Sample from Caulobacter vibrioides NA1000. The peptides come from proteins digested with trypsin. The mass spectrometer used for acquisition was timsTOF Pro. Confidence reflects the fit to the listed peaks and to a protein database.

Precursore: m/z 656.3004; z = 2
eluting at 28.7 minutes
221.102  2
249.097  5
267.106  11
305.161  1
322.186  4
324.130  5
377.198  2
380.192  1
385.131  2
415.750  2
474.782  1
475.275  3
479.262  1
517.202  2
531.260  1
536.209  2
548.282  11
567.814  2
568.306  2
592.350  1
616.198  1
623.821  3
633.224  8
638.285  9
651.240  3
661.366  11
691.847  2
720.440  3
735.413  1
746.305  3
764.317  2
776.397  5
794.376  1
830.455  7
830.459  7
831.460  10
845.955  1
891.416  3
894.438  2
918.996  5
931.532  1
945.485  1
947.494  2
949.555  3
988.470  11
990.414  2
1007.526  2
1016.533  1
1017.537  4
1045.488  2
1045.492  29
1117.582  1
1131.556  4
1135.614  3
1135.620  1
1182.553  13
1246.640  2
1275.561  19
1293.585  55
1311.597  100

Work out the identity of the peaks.
| m/z | ion |
|---|---|
| 249.097 | b_2-18 |
| 267.106 | b_2 |
| 305.161 | y_2-17 |
| 322.186 | y_2 |
| 324.130 | b_3 |
| 385.131 | int GPDD |
| 531.260 | y_4-17 |
| 536.209 | b_5 |
| 548.282 | y_4 |
| 633.224 | b_6-18 |
| 651.240 | b_6 |
| 661.366 | y_5 |
| 746.305 | b_7-18 |
| 764.317 | b_7 |
| 776.397 | y_6 |
| 891.416 | y_7 |
| 988.470 | y_8 |
| 990.414 | b_9 |
| 1045.492 | y_9 |
| 1182.553 | y_10 |
| 1311.597 | prec |

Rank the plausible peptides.
EHGPDDLPEFR
Probability correct: 0.99
Further peaks fit a co-eluting peptide: KIVIEHLDADPEKVTEK, 3+, precursor 655.36. Ions: b_6 720.440, y_7 830.459, y_8 945.485, y_10 1131.556